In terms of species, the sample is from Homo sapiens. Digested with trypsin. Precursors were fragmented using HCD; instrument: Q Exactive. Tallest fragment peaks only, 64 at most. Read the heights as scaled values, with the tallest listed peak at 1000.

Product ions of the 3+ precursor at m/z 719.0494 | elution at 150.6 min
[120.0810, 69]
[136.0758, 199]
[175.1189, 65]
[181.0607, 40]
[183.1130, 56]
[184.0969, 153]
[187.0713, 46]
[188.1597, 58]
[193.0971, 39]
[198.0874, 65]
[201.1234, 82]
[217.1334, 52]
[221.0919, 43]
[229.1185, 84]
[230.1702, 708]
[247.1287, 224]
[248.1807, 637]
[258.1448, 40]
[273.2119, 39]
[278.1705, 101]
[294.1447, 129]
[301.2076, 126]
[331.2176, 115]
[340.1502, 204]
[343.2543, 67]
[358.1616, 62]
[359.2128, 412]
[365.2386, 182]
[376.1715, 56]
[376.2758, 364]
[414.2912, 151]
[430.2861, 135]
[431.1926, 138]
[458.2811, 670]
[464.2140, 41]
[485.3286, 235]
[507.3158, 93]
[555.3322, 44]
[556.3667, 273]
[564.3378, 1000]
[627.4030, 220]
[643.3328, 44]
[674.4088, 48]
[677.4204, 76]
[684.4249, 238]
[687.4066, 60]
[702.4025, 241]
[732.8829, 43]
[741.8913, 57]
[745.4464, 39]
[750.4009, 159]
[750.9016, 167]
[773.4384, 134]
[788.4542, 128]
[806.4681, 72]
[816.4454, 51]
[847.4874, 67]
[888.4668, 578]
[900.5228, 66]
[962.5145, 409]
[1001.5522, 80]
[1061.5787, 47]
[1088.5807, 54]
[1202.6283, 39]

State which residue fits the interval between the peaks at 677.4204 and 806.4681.
The step is 129.0477; glutamate (E) has residue mass 129.0426 and matches it.

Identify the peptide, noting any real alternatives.
1. (+229.16)-EVPFADLSNM(+15.99)EIGMK(+229.16) (very likely)

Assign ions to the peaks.
564.34: y3
230.17: whole tag
458.28: b2
888.47: b6
359.21: b1
376.28: y1
702.40: b4
431.19: PFAD internal
430.29: a2
773.44: b5
788.45: y5-18
331.22: a1
507.32: y2
229.12: DL internal
201.12: LS internal
1001.55: b7
677.42: y4
806.47: y5
120.08: imm(F)
183.11: LS-18 internal
1088.58: b8
674.41: a4
187.07: AD internal
555.33: b3
1202.63: b9
745.45: a5